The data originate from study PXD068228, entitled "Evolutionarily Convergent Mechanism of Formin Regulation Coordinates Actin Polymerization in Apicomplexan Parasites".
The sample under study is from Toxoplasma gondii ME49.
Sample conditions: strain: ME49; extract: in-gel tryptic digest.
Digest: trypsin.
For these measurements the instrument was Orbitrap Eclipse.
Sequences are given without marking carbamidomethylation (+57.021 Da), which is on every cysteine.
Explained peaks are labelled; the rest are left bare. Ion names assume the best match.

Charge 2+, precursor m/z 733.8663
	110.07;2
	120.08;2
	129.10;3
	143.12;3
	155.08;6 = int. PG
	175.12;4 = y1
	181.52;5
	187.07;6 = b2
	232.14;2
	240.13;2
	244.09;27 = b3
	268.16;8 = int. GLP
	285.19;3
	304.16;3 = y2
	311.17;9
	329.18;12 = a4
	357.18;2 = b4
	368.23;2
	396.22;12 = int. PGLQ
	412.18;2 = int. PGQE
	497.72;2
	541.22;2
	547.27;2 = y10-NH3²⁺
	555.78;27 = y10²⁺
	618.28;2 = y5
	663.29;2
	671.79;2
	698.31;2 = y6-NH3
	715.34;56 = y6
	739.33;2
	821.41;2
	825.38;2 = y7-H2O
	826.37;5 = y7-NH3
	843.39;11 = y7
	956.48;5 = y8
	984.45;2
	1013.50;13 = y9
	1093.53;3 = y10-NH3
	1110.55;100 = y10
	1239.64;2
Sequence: ADGLPGLQPGQEER, probability 99%
PTMs: none
Formula: C61H99N19O23
Intensity explained: 86%
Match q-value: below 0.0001
Protein's organism: Toxoplasma gondii
Observed mass: 1465.718 Da
Stretches of unproven order: A1-D2, G10-E12